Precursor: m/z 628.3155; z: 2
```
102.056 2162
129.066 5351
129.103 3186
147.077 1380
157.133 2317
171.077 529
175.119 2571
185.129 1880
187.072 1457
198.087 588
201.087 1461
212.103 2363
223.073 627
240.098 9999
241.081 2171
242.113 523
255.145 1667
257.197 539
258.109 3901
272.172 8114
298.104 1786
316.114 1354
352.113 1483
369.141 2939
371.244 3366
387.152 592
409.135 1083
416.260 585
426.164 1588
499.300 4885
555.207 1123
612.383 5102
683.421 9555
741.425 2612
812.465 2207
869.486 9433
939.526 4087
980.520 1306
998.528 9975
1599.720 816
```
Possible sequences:
  EQEGEALQVPR - very high, 99%
PTMs: none
Formula: C52H86N16O20
Order taken from the database: E1-Q2
Fragment matches: {"102.056": "a1", "157.133": "internal AL-CO", "175.119": "y1", "185.129": "internal AL", "187.072": "internal EG", "201.087": "internal EA", "240.098": "b2-H2O", "241.081": "b2-NH3", "255.145": "y2-NH3", "258.109": "b2", "272.172": "y2", "298.104": "internal EGE-H2O", "316.114": "internal EGE", "369.141": "b3-H2O", "371.244": "y3", "387.152": "b3", "426.164": "b4-H2O", "499.300": "y4", "555.207": "b5-H2O", "612.383": "y5", "683.421": "y6", "812.465": "y7", "869.486": "y8", "980.520": "y9-H2O", "998.528": "y9"}

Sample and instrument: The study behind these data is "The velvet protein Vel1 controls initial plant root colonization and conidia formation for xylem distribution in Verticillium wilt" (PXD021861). Sample origin: Verticillium dahliae JR2. Recorded for this sample: strain: JR2; material: mycelium; medium: potato dextrose medium; time: 72 h growth; extract: GFP-Trap affinity pull-down. Digested with trypsin. The instrument was Q Exactive HF. Fragments with a clear isotope pattern were recalculated as singly charged ions.